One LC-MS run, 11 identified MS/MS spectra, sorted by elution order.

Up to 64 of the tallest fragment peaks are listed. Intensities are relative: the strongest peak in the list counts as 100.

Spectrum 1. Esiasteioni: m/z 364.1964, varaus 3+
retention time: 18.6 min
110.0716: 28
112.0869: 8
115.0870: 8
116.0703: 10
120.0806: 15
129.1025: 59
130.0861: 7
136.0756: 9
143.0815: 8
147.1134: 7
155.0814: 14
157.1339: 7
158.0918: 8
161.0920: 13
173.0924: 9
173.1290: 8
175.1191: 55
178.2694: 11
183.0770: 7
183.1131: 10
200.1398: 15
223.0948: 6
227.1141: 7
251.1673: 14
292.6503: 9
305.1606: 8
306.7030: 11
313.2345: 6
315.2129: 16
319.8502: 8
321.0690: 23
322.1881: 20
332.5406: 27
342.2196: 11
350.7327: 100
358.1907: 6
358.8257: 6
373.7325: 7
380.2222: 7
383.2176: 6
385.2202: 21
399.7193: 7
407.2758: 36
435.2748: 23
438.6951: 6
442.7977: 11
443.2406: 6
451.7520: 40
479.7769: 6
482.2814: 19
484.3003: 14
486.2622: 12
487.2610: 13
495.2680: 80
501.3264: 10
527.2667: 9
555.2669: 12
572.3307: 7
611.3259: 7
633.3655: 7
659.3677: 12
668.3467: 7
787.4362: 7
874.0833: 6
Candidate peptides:
1) TSSRSHIFR, 0.99
Theoretical neutral mass: 1089.5679 Da
Precursor error: -0.5 ppm
Source protein: E3 ubiquitin-protein ligase MARCHF7 (MARCHF7, Q9H992)
Location: 417-425
Neutral mass: 1089.567 Da
Annotated peaks: 110.0716 (H immonium); 112.0869 (R-17 immonium); 120.0806 (F immonium); 158.0918 (y1-17); 161.0920 (a2); 175.1191 (y1); 305.1606 (y2-17); 322.1881 (y2); 358.1907 (precursor-18^3); 399.7193 (y6-17^2); 435.2748 (y3); 443.2406 (y7-17^2); 451.7520 (y7^2); 486.2622 (y8-18^2); 495.2680 (y8^2); 572.3307 (y4); 659.3677 (y5)

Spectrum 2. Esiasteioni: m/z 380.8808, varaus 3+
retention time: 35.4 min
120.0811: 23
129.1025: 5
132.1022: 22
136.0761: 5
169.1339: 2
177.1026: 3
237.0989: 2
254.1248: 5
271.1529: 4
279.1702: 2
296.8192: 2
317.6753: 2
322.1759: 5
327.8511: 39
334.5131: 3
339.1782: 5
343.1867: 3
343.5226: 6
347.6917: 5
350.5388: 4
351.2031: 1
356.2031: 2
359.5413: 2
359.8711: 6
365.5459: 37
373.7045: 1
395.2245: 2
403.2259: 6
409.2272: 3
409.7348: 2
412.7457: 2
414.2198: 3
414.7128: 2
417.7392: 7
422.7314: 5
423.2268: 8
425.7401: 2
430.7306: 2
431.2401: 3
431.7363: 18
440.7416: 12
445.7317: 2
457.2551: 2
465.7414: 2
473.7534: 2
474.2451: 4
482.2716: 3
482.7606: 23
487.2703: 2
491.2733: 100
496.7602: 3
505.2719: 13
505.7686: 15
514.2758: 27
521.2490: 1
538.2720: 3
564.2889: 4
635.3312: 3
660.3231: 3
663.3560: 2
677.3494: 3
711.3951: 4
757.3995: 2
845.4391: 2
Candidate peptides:
1) NRYSRKGFL, 0.99
Theoretical neutral mass: 1139.6200 Da
Precursor error: +0.5 ppm
Source protein: Transcription elongation factor SPT5 (SUPT5H, O00267)
Location: 364-372
Neutral mass: 1139.621 Da
Annotated peaks: 120.0811 (F immonium); 132.1022 (y1); 136.0761 (Y immonium); 254.1248 (b2-17); 271.1529 (b2); 279.1702 (y2); 339.1782 (b5^2); 403.2259 (b6^2); 422.7314 (b7-18^2); 423.2268 (b7-17^2); 431.7363 (b7^2); 496.7602 (b8-17^2); 505.2719 (b8^2); 505.7686 (b8^2 M+1); 521.2490 (b4); 660.3231 (b5-17); 677.3494 (b5); 845.4391 (b7-17)

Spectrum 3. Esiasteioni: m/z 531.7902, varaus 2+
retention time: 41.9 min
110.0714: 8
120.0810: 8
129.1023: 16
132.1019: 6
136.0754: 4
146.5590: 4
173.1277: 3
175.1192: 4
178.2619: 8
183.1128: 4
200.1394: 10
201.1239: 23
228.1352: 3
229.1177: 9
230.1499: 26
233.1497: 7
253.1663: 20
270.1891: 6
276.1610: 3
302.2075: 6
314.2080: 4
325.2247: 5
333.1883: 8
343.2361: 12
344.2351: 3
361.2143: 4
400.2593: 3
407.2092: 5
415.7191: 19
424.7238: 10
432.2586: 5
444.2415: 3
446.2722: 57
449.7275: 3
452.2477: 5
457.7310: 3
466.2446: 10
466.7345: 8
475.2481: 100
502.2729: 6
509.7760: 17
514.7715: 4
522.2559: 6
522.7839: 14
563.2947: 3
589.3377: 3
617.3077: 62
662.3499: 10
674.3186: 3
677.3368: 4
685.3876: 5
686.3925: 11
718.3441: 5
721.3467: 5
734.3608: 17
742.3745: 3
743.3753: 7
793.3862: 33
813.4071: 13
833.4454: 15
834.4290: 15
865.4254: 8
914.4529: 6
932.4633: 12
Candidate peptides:
1) IRMTDGRTL, 0.99
Theoretical neutral mass: 1061.5652 Da
Precursor error: +0.6 ppm
Source protein: N-alpha-acetyltransferase 38, NatC auxiliary subunit (NAA38, Q9BRA0)
Location: 55-63
Neutral mass: 1061.566 Da
Annotated peaks: 132.1019 (y1); 233.1497 (y2); 253.1663 (b2-17); 270.1891 (b2); 407.2092 (b7-17^2); 415.7191 (b7^2); 446.2722 (y4); 457.7310 (b8-17^2); 466.2446 (b8^2); 466.7345 (y8-17^2); 475.2481 (y8^2); 522.7839 (precursor-18^2); 617.3077 (b5); 662.3499 (y6); 793.3862 (y7); 813.4071 (b7-17); 914.4529 (b8-17); 932.4633 (y8-17)

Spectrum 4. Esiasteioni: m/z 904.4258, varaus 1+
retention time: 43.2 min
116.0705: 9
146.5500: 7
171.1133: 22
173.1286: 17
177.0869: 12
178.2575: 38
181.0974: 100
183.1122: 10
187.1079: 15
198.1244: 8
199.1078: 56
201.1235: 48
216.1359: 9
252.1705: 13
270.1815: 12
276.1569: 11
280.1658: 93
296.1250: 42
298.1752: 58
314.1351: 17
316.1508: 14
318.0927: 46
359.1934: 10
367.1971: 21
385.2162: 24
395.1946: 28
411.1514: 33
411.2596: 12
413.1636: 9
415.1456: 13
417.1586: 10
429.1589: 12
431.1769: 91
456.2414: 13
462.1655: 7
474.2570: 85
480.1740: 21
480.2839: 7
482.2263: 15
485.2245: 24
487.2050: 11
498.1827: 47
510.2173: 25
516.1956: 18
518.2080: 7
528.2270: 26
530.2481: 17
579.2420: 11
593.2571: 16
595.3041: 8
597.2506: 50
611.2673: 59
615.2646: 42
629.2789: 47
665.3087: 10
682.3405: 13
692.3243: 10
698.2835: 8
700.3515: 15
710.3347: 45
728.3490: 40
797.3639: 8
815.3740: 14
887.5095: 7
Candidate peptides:
1) LSDDPTVSA, 0.99
Theoretical neutral mass: 903.4185 Da
Precursor error: -0.0 ppm
Source protein: Proteasome assembly chaperone 2 (PSMG2, Q969U7)
Location: 234-242
Neutral mass: 903.419 Da
Annotated peaks: 173.1286 (a2); 177.0869 (y2); 201.1235 (b2); 276.1569 (y3); 280.1658 (int. PTV-18); 296.1250 (int. DPT-18); 298.1752 (int. PTV); 314.1351 (int. DPT); 316.1508 (b3); 318.0927 (int. SDD); 359.1934 (y4-18); 413.1636 (b4-18); 415.1456 (int. SDDP); 429.1589 (int. DDPT); 431.1769 (b4); 456.2414 (y5-18); 474.2570 (y5); 510.2173 (b5-18); 528.2270 (b5); 611.2673 (b6-18); 629.2789 (b6); 700.3515 (a7); 710.3347 (b7-18); 728.3490 (b7); 797.3639 (b8-18); 815.3740 (b8)

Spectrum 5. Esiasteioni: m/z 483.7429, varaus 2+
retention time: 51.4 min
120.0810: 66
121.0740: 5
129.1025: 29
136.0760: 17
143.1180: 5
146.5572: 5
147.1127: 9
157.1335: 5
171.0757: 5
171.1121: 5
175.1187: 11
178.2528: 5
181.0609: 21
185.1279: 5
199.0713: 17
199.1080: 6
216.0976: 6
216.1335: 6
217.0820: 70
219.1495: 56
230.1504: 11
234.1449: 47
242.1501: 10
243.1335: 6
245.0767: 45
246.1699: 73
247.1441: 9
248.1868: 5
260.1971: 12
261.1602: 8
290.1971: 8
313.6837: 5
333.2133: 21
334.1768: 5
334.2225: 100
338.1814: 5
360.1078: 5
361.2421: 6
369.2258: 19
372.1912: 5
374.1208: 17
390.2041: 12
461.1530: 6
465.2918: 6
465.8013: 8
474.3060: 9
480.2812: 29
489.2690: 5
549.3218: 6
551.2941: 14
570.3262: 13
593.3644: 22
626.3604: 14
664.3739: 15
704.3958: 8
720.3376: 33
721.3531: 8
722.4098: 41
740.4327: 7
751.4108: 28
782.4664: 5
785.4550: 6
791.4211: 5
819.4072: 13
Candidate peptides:
1) DEEIFVSK, 0.99
Theoretical neutral mass: 965.4706 Da
Precursor error: +0.7 ppm
Source protein: Claspin (CLSPN, Q9HAW4)
Location: 47-54
Neutral mass: 965.471 Da
Annotated peaks: 120.0810 (F immonium); 129.1025 (y1-18); 147.1127 (y1); 216.1335 (y2-18); 217.0820 (a2); 234.1449 (y2); 245.0767 (b2); 333.2133 (y3); 334.1768 (int. FVS); 372.1912 (int. EIF-18); 374.1208 (b3); 390.2041 (int. EIF); 480.2812 (y4); 489.2690 (int. EIFV); 593.3644 (y5); 704.3958 (y6-18); 722.4098 (y6)

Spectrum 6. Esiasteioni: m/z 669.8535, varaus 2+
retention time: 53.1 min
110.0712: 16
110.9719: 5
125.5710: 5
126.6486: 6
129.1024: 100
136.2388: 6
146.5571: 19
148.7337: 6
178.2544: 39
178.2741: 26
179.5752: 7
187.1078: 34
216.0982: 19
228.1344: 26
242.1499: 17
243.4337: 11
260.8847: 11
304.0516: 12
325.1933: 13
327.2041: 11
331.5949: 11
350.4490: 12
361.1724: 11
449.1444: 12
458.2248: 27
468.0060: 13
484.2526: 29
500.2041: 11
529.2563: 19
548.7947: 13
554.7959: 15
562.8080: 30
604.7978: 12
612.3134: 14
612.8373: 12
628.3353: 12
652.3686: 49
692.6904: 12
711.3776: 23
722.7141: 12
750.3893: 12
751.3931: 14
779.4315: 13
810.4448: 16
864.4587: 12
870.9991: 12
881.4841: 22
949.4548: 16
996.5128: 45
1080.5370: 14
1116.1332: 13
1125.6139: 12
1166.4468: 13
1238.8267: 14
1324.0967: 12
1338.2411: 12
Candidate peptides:
1) DVKDAVVQHSQL, 0.99
Theoretical neutral mass: 1337.6939 Da
Precursor error: -1.1 ppm
Source protein: Exocyst complex component 3 (EXOC3, O60645)
Location: 98-109
Neutral mass: 1337.692 Da
Annotated peaks: 110.0712 (H immonium); 187.1078 (a2); 242.1499 (y2-18); 327.2041 (int. VVQ); 458.2248 (b4); 484.2526 (y4); 529.2563 (b5); 562.8080 (y10^2); 612.3134 (y5); 628.3353 (b6); 711.3776 (y6); 810.4448 (y7); 864.4587 (y8-17); 881.4841 (y8); 996.5128 (y9)

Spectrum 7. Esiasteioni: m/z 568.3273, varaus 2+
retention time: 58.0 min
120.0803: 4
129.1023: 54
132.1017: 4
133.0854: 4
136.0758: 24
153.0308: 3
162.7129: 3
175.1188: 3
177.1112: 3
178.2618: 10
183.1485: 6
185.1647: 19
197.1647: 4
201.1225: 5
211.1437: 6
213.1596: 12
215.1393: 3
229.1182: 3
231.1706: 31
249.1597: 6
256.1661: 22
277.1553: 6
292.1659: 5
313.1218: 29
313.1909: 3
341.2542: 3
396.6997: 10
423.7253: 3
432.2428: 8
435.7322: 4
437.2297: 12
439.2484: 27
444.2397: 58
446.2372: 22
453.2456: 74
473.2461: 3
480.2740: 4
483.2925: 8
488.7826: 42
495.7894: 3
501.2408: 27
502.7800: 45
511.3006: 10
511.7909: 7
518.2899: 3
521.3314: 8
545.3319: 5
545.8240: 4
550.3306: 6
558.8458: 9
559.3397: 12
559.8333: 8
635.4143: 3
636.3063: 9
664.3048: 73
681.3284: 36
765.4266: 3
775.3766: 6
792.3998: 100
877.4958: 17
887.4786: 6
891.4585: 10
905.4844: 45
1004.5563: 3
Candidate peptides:
1) RSQEYKIVL, 0.95
Theoretical neutral mass: 1134.6397 Da
Precursor error: +0.3 ppm
Source protein: Sorting nexin-17 (SNX17, Q15036)
Location: 193-201
Neutral mass: 1134.640 Da
Annotated peaks: 132.1017 (y1); 136.0758 (Y immonium); 213.1596 (y2-18); 231.1706 (y2); 292.1659 (int. YK); 341.2542 (int. KIV); 396.6997 (b6^2); 444.2397 (b7-18^2); 453.2456 (b7^2); 473.2461 (a4); 501.2408 (b4); 502.7800 (b8^2); 635.4143 (y5); 636.3063 (a5); 664.3048 (b5); 775.3766 (b6-17); 792.3998 (b6); 887.4786 (b7-18); 905.4844 (b7); 1004.5563 (b8)

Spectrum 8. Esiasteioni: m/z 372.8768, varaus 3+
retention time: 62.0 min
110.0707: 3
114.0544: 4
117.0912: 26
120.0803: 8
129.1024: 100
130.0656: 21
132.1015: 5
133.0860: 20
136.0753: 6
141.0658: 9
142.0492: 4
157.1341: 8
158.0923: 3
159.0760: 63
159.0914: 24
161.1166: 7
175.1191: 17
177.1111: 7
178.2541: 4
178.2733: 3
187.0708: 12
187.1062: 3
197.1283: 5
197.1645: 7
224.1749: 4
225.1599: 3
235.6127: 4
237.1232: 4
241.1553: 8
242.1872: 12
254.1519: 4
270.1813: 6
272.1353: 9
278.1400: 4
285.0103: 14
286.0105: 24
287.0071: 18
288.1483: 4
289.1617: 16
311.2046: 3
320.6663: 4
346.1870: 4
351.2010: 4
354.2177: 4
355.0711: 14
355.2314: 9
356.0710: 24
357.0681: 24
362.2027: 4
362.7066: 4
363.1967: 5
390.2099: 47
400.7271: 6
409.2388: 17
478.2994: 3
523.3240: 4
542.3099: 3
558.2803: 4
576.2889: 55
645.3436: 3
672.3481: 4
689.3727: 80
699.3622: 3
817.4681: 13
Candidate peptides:
1) DAIKLWTNR, 0.99
Theoretical neutral mass: 1115.6087 Da
Precursor error: -0.2 ppm
Source protein: Proline-rich protein 11 (PRR11, Q96HE9)
Location: 71-79
Neutral mass: 1115.609 Da
Annotated peaks: 158.0923 (y1-17); 159.0760 (a2); 159.0914 (W immonium); 175.1191 (y1); 187.0708 (b2); 242.1872 (int. IK); 272.1353 (y2-17); 289.1617 (y2); 390.2099 (y3); 400.7271 (y6-17^2); 409.2388 (y6^2); 523.3240 (b5-18); 558.2803 (y4-18); 576.2889 (y4); 672.3481 (y5-17); 689.3727 (y5); 817.4681 (y6)

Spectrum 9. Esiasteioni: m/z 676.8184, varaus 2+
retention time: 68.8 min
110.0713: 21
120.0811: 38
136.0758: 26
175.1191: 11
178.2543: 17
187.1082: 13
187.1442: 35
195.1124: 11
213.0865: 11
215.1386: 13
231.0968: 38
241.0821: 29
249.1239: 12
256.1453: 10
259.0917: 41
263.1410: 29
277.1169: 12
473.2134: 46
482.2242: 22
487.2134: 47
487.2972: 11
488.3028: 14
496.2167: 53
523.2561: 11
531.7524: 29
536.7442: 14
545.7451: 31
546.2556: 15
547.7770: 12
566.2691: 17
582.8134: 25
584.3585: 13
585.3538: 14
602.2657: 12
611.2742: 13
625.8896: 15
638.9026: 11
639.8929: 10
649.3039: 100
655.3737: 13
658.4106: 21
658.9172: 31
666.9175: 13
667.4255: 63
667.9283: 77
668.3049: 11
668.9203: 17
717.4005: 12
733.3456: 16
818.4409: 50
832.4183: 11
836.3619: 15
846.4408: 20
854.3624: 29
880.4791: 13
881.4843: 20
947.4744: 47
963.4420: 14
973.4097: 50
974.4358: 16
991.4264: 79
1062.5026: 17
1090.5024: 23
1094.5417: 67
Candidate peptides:
1) EEFEYRHVML, 0.99
Theoretical neutral mass: 1351.6231 Da
Precursor error: -0.6 ppm
Source protein: Cyclin-dependent kinases regulatory subunit 1 (CKS1B, P61024)
Location: 15-24
Neutral mass: 1351.622 Da
Annotated peaks: 110.0713 (H immonium); 120.0811 (F immonium); 136.0758 (Y immonium); 231.0968 (a2); 241.0821 (b2-18); 249.1239 (int. EF-28); 259.0917 (b2); 263.1410 (y2); 277.1169 (int. EF); 487.2134 (b7-18^2); 496.2167 (b7^2); 536.7442 (b8-18^2); 545.7451 (b8^2); 547.7770 (y8^2); 602.2657 (b9-18^2); 611.2742 (b9^2); 655.3737 (y5); 668.3049 (precursor-17^2); 818.4409 (y6); 836.3619 (b6-18); 854.3624 (b6); 947.4744 (y7); 973.4097 (b7-18); 991.4264 (b7); 1062.5026 (a8); 1090.5024 (b8); 1094.5417 (y8)

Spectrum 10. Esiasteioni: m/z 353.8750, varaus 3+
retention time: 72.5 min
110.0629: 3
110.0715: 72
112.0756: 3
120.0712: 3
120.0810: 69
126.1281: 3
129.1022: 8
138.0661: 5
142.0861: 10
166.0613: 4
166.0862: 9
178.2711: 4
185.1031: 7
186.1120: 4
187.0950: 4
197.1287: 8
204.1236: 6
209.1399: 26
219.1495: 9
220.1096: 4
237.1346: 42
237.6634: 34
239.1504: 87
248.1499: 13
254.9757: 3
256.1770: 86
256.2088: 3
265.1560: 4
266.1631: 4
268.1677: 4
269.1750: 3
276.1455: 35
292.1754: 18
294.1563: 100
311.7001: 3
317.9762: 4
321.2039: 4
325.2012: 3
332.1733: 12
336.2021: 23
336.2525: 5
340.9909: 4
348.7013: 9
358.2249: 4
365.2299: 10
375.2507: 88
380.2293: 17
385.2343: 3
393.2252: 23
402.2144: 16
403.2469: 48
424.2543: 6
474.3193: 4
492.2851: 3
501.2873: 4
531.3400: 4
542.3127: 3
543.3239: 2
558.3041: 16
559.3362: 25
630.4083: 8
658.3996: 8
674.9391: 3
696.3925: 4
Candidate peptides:
1) VRFVGVHVF, 0.99
Theoretical neutral mass: 1058.6025 Da
Precursor error: +0.6 ppm
Neutral mass: 1058.603 Da
Annotated peaks: 110.0715 (H immonium); 120.0810 (b2-17^2); 166.0862 (y1); 209.1399 (int. VH-28); 237.1346 (int. VH); 239.1504 (b2-17); 256.1770 (b2); 265.1560 (y2); 294.1563 (int. GVH); 336.2021 (int. VHV); 375.2507 (a3); 385.2343 (b3-18); 393.2252 (int. VGVH); 402.2144 (y3); 403.2469 (b3); 501.2873 (y4); 531.3400 (a5); 542.3127 (b5-17); 558.3041 (y5); 559.3362 (b5); 630.4083 (a6); 658.3996 (b6)

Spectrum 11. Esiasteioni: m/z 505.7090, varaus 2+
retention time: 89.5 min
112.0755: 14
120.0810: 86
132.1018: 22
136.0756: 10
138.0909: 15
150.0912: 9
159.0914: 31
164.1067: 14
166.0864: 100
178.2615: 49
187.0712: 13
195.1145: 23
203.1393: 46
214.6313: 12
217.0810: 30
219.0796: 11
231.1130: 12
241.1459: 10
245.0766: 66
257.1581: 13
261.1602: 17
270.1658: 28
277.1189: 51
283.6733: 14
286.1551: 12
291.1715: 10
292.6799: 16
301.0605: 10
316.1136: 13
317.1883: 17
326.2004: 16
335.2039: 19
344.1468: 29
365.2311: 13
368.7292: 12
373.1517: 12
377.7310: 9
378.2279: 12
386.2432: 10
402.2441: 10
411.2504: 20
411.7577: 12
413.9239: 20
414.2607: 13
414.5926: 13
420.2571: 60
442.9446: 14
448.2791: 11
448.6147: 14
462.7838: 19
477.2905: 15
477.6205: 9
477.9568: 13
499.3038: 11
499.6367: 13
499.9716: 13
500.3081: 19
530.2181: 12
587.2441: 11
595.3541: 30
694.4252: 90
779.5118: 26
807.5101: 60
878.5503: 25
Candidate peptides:
1) DEVWGEEF, 0.95
Theoretical neutral mass: 1009.4029 Da
Precursor error: +0.5 ppm
Source protein: Ribonucleoside-diphosphate reductase large subunit (RRM1, P23921)
Location: 360-367
Neutral mass: 1009.403 Da
Annotated peaks: 120.0810 (F immonium); 159.0914 (W immonium); 166.0864 (y1); 217.0810 (a2); 245.0766 (b2); 277.1189 (y2-18); 316.1136 (int. GEE); 344.1468 (b3); 373.1517 (int. WGE); 530.2181 (b4); 587.2441 (b5)

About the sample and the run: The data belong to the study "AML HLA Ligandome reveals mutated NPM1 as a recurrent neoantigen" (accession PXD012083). Taxonomy: Homo sapiens. Conditions of this sample: clinical group: acute myeloid leukemia; extract: HLA-bound peptides (immunoprecipitation). A protease was not used on the sample before the peptides were measured. Fragmentation = HCD.